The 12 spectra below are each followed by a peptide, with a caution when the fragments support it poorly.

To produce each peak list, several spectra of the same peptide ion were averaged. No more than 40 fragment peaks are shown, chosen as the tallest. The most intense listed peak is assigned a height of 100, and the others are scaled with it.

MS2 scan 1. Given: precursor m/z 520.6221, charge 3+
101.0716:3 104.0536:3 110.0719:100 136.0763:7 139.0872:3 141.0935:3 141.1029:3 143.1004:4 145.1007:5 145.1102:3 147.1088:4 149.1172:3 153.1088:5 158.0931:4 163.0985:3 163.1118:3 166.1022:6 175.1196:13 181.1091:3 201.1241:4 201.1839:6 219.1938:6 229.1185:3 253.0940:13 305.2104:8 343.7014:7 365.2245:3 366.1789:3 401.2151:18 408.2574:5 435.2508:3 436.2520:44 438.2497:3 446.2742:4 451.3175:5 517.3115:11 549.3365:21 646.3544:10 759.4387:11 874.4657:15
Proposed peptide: (itraq8)-MIHDLEATGIR (secure, 99%)
From protein: Ribosomal RNA large subunit methyltransferase J (rlmJ, P37634)
Species: Escherichia coli
Residues whose order the peaks leave open: T8-I10
Fragment ions:
ion	m/z
immonium M	104.05
immonium H	110.07
y1-NH3	158.09
y1	175.12
internal DL-CO	201.12
internal DL	229.12
internal HD	253.09
intact tag	305.21
b3^2	343.70
internal IHD	366.18
b4^2	401.22
a1	408.26
b1	436.25
y4	446.27
y5	517.31
b2	549.34
y6	646.35
y7	759.44
y8	874.47

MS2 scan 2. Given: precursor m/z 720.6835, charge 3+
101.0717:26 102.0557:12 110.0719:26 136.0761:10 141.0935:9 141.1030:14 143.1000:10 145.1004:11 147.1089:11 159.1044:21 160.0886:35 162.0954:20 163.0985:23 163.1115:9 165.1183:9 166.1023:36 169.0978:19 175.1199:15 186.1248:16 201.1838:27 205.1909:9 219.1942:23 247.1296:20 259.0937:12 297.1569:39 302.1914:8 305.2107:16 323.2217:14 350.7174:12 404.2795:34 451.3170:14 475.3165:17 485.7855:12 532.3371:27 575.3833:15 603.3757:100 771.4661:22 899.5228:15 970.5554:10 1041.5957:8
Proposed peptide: (itraq8)-VAGAPAQAAGNNDLDN(deam)ELD (outside chance, 35%) / (itraq8)-VAGAPAQAAGNN(deam)DLDNELD (outside chance, 30%) / (itraq8)-VAGAPAQAAGN(deam)NDLDNELD (outside chance, 30%)
The fragments leave the site open.
From protein: PTS system mannose-specific EIIC component (manY, P69801)
Species: Escherichia coli
Fragment ions under the best match:
ion	m/z
immonium Q	101.07
immonium E	102.06
y2	247.13
internal PAQ	297.16
intact tag	305.21
b1	404.28
b2	475.32
b3	532.34
a4	575.38
b4	603.38
b6	771.47
b7	899.52
b8	970.56
b9	1041.60

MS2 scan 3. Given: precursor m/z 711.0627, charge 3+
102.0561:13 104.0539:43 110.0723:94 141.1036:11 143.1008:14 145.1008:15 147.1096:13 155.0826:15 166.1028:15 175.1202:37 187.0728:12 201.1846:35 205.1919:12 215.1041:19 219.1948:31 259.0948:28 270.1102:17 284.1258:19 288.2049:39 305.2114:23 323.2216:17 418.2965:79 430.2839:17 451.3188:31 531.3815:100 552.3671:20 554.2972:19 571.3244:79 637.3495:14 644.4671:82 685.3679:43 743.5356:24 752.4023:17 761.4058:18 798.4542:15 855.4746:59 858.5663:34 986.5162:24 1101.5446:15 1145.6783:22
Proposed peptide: (itraq8)-LLIVDATDMGLNPGEIR (secure, 99%)
From protein: Hydrogenase 3 maturation protease (hycI, P0AEV9)
Species: Escherichia coli
Residues whose order the peaks leave open: A6-T7, P13-E15
Fragment ions:
ion	m/z
immonium E	102.06
immonium M	104.05
internal PG	155.08
y1	175.12
internal DA	187.07
internal VD	215.10
internal PGE	284.13
y2	288.20
intact tag	305.21
b1	418.30
b2	531.38
y5-NH3	554.30
y5	571.32
b3	644.47
y6	685.37
b4	743.54
y7	798.45
y8	855.47
b5	858.57
y9	986.52
y10	1101.54
b8	1145.68

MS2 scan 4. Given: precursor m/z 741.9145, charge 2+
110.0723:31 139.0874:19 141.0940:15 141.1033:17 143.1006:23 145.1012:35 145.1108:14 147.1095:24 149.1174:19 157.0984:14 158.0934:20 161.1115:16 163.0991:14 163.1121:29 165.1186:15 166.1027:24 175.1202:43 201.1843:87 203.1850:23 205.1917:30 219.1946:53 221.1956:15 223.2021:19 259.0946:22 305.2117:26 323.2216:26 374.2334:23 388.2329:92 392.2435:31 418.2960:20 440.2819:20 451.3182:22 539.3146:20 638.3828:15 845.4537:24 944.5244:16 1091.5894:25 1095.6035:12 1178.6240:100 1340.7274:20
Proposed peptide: (itraq8)-SFVTLQDVGGR (secure, 99%)
Residues whose order the peaks leave open: T4-D7, V8-G10
Fragment ions:
ion	m/z
y1-NH3	158.09
y1	175.12
intact tag	305.21
y4	388.23
b1	392.24
b2	539.31
b3	638.38
y8	845.45
y9	944.52
y10	1091.59
b7	1095.60

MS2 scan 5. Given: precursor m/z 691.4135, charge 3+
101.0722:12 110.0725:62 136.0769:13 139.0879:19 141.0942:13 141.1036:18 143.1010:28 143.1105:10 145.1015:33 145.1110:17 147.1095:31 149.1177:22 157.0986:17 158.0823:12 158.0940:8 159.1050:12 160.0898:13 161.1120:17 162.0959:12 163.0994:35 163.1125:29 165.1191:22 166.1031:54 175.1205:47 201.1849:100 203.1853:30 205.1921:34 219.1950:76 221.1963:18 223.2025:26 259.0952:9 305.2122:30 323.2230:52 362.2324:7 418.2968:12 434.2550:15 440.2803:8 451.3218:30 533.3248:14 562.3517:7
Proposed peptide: (itraq8)-LDGRPVMIIGHQK(itraq8) (probable, 90%)
From protein: Acetyl-coenzyme A carboxylase carboxyl transferase subunit alpha (accA, P0ABD5)
Species: Escherichia coli
Residues whose order the peaks leave open: G3-Q12
Fragment ions:
ion	m/z
immonium Q	101.07
immonium H	110.07
intact tag	305.21
b1	418.30
y1	451.32
b2	533.32
a3	562.35

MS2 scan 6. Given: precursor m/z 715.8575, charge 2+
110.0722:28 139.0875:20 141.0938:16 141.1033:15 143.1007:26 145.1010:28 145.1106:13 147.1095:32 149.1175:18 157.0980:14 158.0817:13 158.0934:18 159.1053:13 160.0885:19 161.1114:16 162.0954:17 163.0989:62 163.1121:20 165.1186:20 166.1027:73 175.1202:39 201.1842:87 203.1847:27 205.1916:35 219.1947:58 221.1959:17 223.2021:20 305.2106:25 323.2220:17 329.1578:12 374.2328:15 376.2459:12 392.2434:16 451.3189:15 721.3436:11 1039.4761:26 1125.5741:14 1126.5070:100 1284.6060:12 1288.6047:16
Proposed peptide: (itraq8)-SGGGFGGGGFGGGR (uncertain, 60%)
Fragment ions:
ion	m/z
y1-NH3	158.09
y1	175.12
intact tag	305.21
y4-NH3	329.16
b1	392.24
y9	721.34
y13	1039.48

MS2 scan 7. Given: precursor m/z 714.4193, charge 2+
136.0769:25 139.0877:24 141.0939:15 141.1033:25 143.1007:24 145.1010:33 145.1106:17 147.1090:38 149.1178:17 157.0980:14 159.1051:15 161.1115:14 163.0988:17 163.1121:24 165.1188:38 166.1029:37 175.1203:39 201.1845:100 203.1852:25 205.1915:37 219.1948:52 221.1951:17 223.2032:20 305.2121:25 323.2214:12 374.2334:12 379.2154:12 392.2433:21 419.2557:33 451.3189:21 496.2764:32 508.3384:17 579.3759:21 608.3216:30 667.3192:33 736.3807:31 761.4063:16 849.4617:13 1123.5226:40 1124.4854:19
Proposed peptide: (itraq8)-STDQIAGK(itraq8) (probable, 90%)
From protein: Translocation and assembly module subunit TamB (tamB, P39321)
Species: Escherichia coli
Residues whose order the peaks leave open: T2-D3
Fragment ions:
ion	m/z
intact tag	305.21
b1	392.24
y1	451.32
y2	508.34
y3	579.38
b3	608.32
b4	736.38
b5	849.46

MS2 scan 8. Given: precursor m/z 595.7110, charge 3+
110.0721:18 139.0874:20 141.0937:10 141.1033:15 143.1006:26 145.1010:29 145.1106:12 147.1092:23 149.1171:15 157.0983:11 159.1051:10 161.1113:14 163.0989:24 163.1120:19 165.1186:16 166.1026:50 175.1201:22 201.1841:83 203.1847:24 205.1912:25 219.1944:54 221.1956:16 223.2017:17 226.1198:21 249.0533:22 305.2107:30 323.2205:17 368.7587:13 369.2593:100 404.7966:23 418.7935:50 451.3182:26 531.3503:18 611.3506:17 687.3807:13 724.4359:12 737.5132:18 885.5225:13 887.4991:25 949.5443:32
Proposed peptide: (itraq8)-K(itraq8)VPQLC(cam)K(itraq8) (secure, 99%)
From protein: Dihydroxy-acid dehydratase (ilvD, P05791)
Species: Escherichia coli
Residues whose order the peaks leave open: P3-Q4
Fragment ions:
ion	m/z
intact tag	305.21
b1^2	369.26
b2^2	418.79
y1	451.32
b4^2	531.35
y2	611.35
y3	724.44
b1	737.51
y5	949.54

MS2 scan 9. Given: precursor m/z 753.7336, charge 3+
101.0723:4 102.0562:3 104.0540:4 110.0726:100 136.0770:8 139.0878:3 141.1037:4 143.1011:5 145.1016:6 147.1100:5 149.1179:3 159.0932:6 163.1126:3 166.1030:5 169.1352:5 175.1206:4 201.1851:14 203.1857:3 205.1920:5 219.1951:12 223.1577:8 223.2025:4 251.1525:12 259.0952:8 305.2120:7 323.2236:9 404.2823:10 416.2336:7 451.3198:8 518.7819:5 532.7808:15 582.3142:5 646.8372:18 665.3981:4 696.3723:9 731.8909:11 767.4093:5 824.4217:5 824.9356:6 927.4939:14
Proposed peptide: (itraq8)-VFNFDHVEVAANPVHLF (secure, 99%)
From protein: Serine/threonine kinase YeaG (yeaG, P0ACY3)
Species: Escherichia coli
Residues whose order the peaks leave open: F2-N3, F4-D5, N12-V14, H15-F17
Fragment ions:
ion	m/z
immonium E	102.06
immonium H	110.07
internal HL-CO	223.16
internal HL	251.15
intact tag	305.21
b1	404.28
y3	416.23
b6^2	532.78
b7^2	582.31
b8^2	646.84
b3	665.40
b9^2	696.37
b10^2	731.89
b11^2	767.41
b5	927.49

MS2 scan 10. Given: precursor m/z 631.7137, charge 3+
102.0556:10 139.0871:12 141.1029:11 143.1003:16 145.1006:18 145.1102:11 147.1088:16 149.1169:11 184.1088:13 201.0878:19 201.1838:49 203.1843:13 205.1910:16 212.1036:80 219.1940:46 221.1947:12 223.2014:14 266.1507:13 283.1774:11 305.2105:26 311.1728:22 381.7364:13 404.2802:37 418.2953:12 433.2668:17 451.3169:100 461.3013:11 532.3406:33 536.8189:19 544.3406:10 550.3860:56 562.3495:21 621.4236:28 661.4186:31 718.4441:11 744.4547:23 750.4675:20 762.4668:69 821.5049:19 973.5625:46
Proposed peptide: (itraq8)-VGTVTPNVAEAVK(itraq8) (secure, 99%)
From protein: Large ribosomal subunit protein uL1 (rplA, P0A7L0)
Species: Escherichia coli
Residues whose order the peaks leave open: P6-N7
Fragment ions:
ion	m/z
immonium E	102.06
internal PN-CO	184.11
internal AE	201.09
internal PN	212.10
intact tag	305.21
internal PNV	311.17
b1	404.28
y1	451.32
b2	461.30
b3-H2O	544.34
y2	550.39
b3	562.35
y3	621.42
b4	661.42
b5-H2O	744.45
y4	750.47
b5	762.47
y5	821.50
b7	973.56

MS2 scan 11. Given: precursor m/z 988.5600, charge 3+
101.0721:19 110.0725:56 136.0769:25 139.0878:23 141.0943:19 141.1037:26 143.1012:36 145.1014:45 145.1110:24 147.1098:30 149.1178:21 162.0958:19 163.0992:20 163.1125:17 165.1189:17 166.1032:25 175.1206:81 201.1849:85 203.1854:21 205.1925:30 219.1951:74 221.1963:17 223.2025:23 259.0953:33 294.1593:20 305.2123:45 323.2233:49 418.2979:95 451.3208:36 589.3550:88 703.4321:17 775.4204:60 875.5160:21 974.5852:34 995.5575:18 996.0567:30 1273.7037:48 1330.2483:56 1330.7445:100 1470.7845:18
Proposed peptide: (itraq8)-LGEVTAVPGRPIPVAQLADADALMVR (probable, 90%)
From protein: Erythronate-4-phosphate dehydrogenase (pdxB, P05459)
Species: Escherichia coli
Residues whose order the peaks leave open: G2-V4, T5-A6, P8-V14, A15-D19, A20-D21, A22-V25
Fragment ions:
ion	m/z
immonium Q	101.07
y1	175.12
intact tag	305.21
b1	418.30
y5	589.36
b4	703.43
y7	775.42
b6	875.52
b7	974.59
y19^2	995.56
y19^2 iso1	996.06
y12	1273.70

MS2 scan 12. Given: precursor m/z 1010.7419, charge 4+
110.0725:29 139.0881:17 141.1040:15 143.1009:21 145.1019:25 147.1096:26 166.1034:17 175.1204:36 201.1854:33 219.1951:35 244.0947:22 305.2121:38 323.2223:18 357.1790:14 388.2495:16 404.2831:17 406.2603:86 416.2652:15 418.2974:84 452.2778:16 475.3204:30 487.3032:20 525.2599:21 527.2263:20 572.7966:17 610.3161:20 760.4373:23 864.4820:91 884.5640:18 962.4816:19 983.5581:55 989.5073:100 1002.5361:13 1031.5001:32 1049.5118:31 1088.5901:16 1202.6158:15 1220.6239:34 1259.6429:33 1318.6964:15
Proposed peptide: (itraq8)-TPADTGDSIGVVFANGAIMDGEETQGNVGGDTTAAQIR (probable, 90%)
From protein: Protease 4 (sppA, P08395)
Species: Escherichia coli
Residues whose order the peaks leave open: P2-D7, I9-V11, V12-Q25, N27-V28, G29-D31, T32-A34, Q36-I37
Fragment ions:
ion	m/z
y1	175.12
intact tag	305.21
b1	406.26
y3	416.27
a2	475.32
y4	487.30
y7	760.44
b7	962.48
y10	989.51
b8-H2O	1031.50
b8	1049.51
y12	1202.62
y13	1259.64
b11	1318.70

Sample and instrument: Species sampled: Escherichia coli. Fragmented using HCD.